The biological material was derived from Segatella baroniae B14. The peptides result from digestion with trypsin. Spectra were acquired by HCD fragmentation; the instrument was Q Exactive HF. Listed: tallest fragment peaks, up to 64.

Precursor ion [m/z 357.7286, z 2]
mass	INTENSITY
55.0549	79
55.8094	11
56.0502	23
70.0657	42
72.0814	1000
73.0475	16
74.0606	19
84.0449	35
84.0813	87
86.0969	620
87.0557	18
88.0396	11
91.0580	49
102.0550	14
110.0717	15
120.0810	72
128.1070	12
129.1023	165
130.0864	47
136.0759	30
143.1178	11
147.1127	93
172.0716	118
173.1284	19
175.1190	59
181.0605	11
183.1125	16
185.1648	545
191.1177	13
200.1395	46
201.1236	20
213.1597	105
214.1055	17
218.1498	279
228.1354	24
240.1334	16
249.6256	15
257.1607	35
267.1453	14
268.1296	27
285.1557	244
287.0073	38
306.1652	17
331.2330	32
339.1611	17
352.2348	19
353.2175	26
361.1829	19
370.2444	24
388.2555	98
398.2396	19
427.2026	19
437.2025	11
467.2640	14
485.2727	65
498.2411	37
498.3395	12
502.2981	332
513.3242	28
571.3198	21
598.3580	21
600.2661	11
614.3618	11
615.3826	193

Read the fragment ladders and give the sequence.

With a charge of 2+, the precursor at m/z 357.7286 amounts to 713.443 Da as a neutral molecule.

y ladder (C-terminus first), start = water + proton (19.018):
y1 147.1127: +128.0949 = K
y2 218.1498: +71.0371 = A
y3 331.2330: +113.0832 = L/I
y4 388.2555: +57.0225 = G
y5 502.2981: +114.0426 = N
y6 615.3826: +113.0845 = L/I
What is left from the last y ion to MH+: 99.07 = V

It matches VLNGIAK, which is 713.444 Da by calculation. The mass differences alone cannot distinguish L from I.

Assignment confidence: confident
Explained peaks: 72.0814 Imm-V, 84.0813 Imm-K-NH3, 86.0969 Imm-L/I, 87.0557 Imm-N, 129.1023 y1-H2O, 130.0864 y1-NH3, 147.1127 y1, 172.0716 int(NG), 185.1648 a2, 200.1395 y2-H2O, 201.1236 y2-NH3, 213.1597 b2, 218.1498 y2, 228.1354 int(LN), 285.1557 int(LNG), 331.2330 y3, 370.2444 y4-H2O, 388.2555 y4, 398.2396 int(LNGI), 485.2727 y5-NH3, 502.2981 y5, 598.3580 y6-NH3, 615.3826 y6